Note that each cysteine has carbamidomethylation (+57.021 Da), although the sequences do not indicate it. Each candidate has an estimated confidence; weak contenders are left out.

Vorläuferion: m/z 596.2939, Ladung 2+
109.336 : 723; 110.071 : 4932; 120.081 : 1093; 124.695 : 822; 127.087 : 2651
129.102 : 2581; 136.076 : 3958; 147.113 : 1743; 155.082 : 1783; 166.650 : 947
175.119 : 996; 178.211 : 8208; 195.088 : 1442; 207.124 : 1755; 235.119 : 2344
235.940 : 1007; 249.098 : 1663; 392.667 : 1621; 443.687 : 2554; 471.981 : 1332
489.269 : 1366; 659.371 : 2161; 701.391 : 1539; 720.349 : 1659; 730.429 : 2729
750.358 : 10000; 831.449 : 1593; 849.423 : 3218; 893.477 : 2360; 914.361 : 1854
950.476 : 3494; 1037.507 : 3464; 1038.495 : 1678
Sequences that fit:
  GPSTVTCINSR, secure, 99%
Modified residues: only the fixed ones; Chemical formula: C47H82N16O18S; Monoisotopic mass: 1190.5714 Da; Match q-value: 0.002; Neutral mass: 1190.573 Da; Peptide ends: one end was not made by the enzyme; Order not fixed by the main ion series: G1-P2, T6-S10
Assigned peaks: 175.12 [y1]; 750.36 [y6]; 849.42 [y7]; 950.48 [y8]; 1037.51 [y9]; 155.08 [b2]; 127.09 [a2]

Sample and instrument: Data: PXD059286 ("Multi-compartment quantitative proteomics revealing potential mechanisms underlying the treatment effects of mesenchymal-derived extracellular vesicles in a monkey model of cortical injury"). Organism(s): Macaca mulatta. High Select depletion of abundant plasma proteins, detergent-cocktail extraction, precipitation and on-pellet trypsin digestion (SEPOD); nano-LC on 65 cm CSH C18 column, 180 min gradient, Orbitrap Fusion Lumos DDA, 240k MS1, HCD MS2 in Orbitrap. Conditions of this sample: material: depleted plasma; health: cortical injury of primary motor cortex; time: 14 days after injury (before second infusion). For digestion, trypsin was used. These are HCD spectra acquired on Orbitrap Fusion Lumos.